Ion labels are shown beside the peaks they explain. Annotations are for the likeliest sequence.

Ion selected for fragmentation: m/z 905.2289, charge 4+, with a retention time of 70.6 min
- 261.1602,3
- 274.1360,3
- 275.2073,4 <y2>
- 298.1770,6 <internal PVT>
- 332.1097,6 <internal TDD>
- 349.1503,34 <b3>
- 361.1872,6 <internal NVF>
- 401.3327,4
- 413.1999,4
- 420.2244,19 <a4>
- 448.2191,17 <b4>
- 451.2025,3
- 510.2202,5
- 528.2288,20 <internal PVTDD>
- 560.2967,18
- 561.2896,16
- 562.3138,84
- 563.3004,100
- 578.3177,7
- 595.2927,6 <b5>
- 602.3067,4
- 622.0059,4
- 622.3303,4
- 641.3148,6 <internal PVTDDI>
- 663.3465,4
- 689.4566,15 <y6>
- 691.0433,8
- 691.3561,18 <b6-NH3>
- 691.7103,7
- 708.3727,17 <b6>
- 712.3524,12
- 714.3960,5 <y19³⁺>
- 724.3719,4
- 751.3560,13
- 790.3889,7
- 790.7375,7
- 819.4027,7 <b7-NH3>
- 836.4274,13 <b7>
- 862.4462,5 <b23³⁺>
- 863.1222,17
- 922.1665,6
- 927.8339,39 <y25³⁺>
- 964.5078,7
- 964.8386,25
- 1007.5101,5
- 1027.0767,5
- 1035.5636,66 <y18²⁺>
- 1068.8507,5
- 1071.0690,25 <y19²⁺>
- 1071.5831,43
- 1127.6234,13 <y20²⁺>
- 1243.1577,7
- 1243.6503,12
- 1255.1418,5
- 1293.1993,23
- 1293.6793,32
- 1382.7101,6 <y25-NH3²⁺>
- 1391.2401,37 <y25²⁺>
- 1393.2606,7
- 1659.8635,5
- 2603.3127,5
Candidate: YANVFLQPVTDDIAPGYHSIVQRPMDLSTIKK selected as M+1
Confidence in the match: 0.90
Other contenders: none found
Calculated mass: 3615.8759 Da
Bond coverage: 11 of 31
Neutral mass: 3616.886 Da (M+1 peak)

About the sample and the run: The sample was obtained from Homo sapiens. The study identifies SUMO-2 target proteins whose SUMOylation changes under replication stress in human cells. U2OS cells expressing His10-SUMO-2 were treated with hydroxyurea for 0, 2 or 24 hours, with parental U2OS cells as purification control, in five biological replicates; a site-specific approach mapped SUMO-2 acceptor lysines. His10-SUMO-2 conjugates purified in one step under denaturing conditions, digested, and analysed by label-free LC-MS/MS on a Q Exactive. Sample conditions: strain: U2OS; treatment: untreated; time: 0 h; extract: His10-SUMO-2 conjugate purification (denaturing). Cleaved with trypsin. Fragmentation type: HCD.